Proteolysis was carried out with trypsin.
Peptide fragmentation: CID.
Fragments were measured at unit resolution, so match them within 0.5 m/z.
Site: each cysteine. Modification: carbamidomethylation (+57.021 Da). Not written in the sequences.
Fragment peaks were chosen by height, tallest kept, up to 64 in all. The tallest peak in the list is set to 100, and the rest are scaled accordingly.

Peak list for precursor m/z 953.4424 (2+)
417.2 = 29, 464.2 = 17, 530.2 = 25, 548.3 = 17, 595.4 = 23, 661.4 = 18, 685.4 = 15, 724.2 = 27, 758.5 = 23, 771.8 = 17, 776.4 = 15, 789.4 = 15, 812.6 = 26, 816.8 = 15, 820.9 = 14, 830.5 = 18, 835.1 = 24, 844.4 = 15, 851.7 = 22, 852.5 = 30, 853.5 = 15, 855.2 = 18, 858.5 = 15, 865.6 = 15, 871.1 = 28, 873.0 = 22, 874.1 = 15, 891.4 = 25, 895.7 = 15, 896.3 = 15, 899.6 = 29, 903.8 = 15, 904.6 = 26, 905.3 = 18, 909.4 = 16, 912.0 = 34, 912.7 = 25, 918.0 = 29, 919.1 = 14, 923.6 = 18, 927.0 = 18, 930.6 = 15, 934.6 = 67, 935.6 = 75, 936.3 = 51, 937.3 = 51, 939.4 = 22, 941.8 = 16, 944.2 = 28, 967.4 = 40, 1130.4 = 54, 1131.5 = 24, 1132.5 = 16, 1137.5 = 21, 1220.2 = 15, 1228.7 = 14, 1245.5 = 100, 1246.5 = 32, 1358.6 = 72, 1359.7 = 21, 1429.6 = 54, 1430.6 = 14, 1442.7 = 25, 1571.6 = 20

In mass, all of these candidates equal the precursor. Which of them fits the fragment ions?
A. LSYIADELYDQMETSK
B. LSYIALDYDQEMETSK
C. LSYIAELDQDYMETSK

Final answer: B, LSYIALDYDQEMETSK.

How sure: 0.99
What each peak is: 1245.5 -> y10, 1358.6 -> y11, 1130.4 -> y9, 1429.6 -> y12, 967.4 -> y8, 1246.5 -> y10 iso1, 852.5 -> y7, 724.2 -> y6, 530.2 -> b5-H2O, 1442.7 -> b12, 1131.5 -> y9 iso1, 595.4 -> y5, 939.4 -> b8, 1359.7 -> y11 iso1, 1571.6 -> b13, 661.4 -> b6, 464.2 -> y4, 548.3 -> b5, 776.4 -> b7, 1430.6 -> y12 iso1